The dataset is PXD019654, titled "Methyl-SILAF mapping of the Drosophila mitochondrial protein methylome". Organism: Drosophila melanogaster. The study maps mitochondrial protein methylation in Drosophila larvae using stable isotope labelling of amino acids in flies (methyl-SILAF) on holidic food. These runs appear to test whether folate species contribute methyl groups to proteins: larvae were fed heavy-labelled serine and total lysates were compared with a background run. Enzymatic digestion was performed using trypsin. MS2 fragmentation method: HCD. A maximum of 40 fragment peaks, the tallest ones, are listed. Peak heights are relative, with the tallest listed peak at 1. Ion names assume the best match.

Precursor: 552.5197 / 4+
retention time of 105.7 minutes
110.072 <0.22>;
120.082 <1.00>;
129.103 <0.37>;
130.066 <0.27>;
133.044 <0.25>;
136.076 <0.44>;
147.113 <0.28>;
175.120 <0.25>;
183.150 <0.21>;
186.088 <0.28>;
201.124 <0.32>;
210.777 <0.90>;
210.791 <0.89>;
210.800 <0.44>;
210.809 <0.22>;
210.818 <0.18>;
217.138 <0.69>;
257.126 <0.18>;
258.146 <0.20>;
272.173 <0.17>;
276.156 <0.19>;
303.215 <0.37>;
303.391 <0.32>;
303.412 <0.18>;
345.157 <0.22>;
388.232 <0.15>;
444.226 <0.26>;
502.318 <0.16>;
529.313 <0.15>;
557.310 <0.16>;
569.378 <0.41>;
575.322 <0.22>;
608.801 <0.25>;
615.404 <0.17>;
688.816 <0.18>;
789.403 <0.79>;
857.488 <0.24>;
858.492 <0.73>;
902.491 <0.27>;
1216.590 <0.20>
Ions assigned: 147.113 y1, 303.215 y2, 789.403 y6, 902.491 y7, 1216.590 y10, 608.801 y10++, 688.816 y11++, 575.322 b6, 129.103 y1-H2O, 345.157 b4-H2O, 444.226 b5-H2O, 557.310 b6-H2O, 257.126 int. ANA, 258.146 int. GTV, 120.082 imm F, 133.044 imm C(cam)
What it could be:
1. FGGTVLANAC(+57.02)GPC(+57.02)IGQWDRK, probability 0.90
Modifications: carbamidomethylation on C10 and carbamidomethylation on C13
Molecular formula: C95H147N29O28S2
Monoisotopic mass: 2206.0412 Da
Precursor error: +3.9 ppm
Explained intensity: 39%
Neutral mass: 2206.050 Da
Order not shown by the fragments: F1-L6, A7-A9, G11-C13, G15-D18